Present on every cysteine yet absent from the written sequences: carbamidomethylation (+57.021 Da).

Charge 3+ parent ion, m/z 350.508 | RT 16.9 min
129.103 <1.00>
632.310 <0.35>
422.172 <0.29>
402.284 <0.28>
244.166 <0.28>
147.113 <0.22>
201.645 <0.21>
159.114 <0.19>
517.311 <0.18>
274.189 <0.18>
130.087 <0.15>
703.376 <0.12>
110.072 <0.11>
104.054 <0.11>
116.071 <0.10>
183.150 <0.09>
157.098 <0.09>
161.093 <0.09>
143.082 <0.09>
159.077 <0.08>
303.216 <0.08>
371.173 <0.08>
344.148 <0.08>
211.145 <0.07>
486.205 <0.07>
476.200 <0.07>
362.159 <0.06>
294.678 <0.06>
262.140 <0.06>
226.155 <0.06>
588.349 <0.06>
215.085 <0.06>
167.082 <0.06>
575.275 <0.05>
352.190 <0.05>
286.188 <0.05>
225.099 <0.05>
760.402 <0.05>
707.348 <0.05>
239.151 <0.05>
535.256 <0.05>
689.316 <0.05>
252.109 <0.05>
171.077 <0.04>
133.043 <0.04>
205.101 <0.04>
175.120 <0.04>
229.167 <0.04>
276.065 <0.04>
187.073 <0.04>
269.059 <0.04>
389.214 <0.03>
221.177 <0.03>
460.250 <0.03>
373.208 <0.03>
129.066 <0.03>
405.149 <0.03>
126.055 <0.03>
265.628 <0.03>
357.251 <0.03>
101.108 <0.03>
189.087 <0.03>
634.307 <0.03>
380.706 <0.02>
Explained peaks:
y1 147.113
y2 303.216
y3 402.284
y3^2 201.645
y4 517.311
y5 588.349
y5^2 294.678
y6 703.376
y6^2 352.190
y1-18 129.103
y1-17 130.087
y2-17 286.188
immonium K 101.108
immonium M 104.054
Top hit: NTMDADVRK (high)
Modifications: none | Calculated mass: 1048.4971 Da | Cleavages seen: 6 of 8 | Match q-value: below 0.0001 | Protein: Tyrosine--tRNA ligase (tyrS, A0A0B7H1I0) | Neutral mass: 1048.502 Da | Order taken from the database: N1-M3
Further peaks fit a co-eluting peptide: TSVKPICDK (3+, m/z 349.86): b2 189.087, y2 262.140, y3 422.172, y4 535.256, y5 632.310, y6 760.402

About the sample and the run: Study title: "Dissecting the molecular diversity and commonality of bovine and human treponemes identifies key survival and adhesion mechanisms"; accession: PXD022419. Protease for the digest: trypsin. Instrument | Q Exactive.